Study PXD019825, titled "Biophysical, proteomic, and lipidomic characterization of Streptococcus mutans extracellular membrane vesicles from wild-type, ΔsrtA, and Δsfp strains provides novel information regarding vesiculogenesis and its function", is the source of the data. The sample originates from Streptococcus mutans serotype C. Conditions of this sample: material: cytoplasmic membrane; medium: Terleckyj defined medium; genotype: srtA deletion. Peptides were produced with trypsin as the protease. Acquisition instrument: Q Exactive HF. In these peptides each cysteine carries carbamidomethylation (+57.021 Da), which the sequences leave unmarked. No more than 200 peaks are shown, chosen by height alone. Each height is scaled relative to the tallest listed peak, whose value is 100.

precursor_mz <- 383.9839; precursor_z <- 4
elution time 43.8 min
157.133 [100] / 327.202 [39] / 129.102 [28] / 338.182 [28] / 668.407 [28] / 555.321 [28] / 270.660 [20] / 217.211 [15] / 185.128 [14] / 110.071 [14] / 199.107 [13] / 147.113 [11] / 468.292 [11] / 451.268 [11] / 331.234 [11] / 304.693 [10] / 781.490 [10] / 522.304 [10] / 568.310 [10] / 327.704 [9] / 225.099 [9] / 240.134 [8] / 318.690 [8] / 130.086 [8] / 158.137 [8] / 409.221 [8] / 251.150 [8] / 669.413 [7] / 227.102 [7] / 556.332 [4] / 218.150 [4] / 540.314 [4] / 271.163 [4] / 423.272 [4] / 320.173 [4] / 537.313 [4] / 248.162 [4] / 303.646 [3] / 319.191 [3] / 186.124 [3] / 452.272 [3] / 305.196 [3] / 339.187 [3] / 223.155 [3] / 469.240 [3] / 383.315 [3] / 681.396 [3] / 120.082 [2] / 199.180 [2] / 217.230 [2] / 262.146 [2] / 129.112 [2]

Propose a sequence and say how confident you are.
{"AIPEKNVLLSHLAK": "confident"}

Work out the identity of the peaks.
y1 = 147.113 | y2 = 218.150 | y3 = 331.234 | y4 = 468.292 | y5 = 555.321 | y6 = 668.407 | y7 = 781.490 | b2 = 185.128 | y1-H2O = 129.102 | y1-NH3 = 130.086 | y4-NH3 = 451.268 | y5-H2O = 537.313 | a2 = 157.133 | PE-CO internal = 199.107 | HL-CO internal = 223.155 | SH internal = 225.099 | PE internal = 227.102 | HL internal = 251.150 | LSH-H2O internal = 320.173 | NVL internal = 327.202 | LSH internal = 338.182 | SHLA internal = 409.221 | PEKN internal = 469.240 | PEKNV internal = 568.310 | PEKNVL internal = 681.396 | imm H = 110.071 | a2 iso1 = 158.137 | LSH internal iso1 = 339.187 | y4-NH3 iso1 = 452.272 | y6 iso1 = 669.413

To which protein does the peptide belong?
DNA polymerase I (polA, A0AAX1K1A8), residues 436 to 449.

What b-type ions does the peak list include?
b2.